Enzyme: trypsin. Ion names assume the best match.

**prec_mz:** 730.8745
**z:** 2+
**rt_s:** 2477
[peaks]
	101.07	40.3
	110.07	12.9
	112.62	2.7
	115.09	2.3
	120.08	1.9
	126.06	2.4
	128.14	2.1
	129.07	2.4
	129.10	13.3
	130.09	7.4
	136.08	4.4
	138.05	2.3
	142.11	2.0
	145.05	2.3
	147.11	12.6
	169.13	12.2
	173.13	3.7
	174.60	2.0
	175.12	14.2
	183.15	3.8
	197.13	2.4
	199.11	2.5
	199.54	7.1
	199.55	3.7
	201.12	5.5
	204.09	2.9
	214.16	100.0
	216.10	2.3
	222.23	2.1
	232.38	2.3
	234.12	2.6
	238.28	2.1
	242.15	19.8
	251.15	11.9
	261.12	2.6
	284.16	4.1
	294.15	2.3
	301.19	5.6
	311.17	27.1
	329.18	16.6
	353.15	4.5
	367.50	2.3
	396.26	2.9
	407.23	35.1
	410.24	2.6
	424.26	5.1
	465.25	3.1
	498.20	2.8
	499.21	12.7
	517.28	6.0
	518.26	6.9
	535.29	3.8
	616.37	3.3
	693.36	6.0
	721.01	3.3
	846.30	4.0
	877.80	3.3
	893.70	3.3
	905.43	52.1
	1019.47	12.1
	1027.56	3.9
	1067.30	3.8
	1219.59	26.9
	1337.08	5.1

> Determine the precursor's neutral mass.
1459.734 Da, i.e. (m/z − 1.00728) × 2.

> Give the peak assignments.
147.11  y1 +K
407.23  y3 +PY
535.29  y4 +Q
693.36  y6 +SA
905.43  y8 +PD
1019.47  y9 +N
1219.59  y11 +SL
129.07  b1 +(cam)-A
242.15  b2 +I
329.18  b3 +S
129.10  y1-H2O
130.09  y1-NH3
517.28  y4-H2O
518.26  y4-NH3
311.17  b3-H2O
424.26  b4-H2O
101.07  a1
214.16  a2
301.19  a3
173.13  internal IS-CO
201.12  internal IS
261.12  internal PY
499.21  internal PDSAQ
136.08  immonium Y

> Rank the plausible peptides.
1) (cam)-AISLNPDSAQPYK | 90%

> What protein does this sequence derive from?
Putative heat shock protein 70 (Hsp70)-interacting protein (G4VJJ1), residues 161 to 173.